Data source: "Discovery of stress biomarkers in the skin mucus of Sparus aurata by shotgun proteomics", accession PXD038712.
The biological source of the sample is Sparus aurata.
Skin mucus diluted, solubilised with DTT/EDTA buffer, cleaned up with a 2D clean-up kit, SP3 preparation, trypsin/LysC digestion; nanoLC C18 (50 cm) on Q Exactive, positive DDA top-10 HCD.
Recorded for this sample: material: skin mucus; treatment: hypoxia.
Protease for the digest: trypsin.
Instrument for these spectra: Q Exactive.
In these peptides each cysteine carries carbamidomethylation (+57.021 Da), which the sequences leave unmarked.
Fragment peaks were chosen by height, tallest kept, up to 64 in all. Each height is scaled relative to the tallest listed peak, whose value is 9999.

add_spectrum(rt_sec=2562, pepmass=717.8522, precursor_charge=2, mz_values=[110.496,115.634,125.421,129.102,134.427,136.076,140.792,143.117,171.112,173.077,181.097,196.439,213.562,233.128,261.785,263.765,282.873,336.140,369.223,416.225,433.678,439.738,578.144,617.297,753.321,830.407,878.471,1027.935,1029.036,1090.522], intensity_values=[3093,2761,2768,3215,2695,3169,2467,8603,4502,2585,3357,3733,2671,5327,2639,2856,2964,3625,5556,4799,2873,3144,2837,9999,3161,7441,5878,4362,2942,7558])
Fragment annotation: 416.225 (y4), 617.297 (y6 +SN), 830.407 (y8 +NV), 1090.522 (y10 +PY), 171.112 (b2 +GI), 143.117 (a2), 136.076 (imm(Y))
Shortlist:
1) GISSPYNVSNPGSR (highly likely)
Mods: none; Monoisotopic mass: 1433.6899 Da; Backbone bonds with an ion: 5 of 13; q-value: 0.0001; Species: Sparus aurata; Neutral mass: 1433.690 Da; Residues the ladder does not order: G1-I2, P5-Y6, N7-V8, S9-N10, P11-R14